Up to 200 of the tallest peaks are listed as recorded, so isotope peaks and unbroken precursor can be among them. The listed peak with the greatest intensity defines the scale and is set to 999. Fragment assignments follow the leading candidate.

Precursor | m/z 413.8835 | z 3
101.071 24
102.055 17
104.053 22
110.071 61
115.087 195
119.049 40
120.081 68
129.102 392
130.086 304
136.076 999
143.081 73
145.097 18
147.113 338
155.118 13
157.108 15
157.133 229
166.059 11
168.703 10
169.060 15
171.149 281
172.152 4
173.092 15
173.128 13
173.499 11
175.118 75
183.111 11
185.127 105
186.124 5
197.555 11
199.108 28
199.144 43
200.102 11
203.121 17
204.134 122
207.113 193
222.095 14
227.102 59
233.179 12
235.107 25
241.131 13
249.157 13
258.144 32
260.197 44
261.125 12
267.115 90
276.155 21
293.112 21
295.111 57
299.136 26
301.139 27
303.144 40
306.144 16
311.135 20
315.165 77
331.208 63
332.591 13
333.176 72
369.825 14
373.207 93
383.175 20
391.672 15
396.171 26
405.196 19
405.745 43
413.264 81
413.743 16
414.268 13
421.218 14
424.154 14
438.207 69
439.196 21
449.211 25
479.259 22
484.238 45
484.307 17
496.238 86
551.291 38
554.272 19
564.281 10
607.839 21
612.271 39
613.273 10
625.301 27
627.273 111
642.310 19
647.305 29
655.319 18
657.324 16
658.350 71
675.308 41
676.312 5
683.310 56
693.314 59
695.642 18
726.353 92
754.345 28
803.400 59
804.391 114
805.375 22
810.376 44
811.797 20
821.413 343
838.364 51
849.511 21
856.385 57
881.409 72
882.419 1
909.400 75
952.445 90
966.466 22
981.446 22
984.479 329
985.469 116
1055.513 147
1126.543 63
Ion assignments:
147.11  y1
276.16  y2
373.21  y3
658.35  y5
821.41  y6
984.48  y7
1055.51  y8
1126.54  y9
185.13  b2
129.10  y1-H2O
130.09  y1-NH3
258.14  y2-H2O
484.24  y4-H2O
803.40  y6-H2O
804.39  y6-NH3
966.47  y7-H2O
564.28  b5-H2O
157.13  a2
115.09  internal-AA-CO
143.08  internal-AA
199.11  internal-EP-CO
207.11  internal-AY-CO
227.10  internal-EP
235.11  internal-AY
306.14  internal-AAY
449.21  internal-YRE
554.27  internal-AYYR
102.06  Imm-E
136.08  Imm-Y
Sequences that fit:
  LAAYYREPEK | 99%
Chemical formula: C57H86N14O17; Precursor mass error: -0.7 ppm; Explained intensity: 57%

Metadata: The sample: material: cell pellet. Protease for the digest: trypsin. Which instrument? Q Exactive.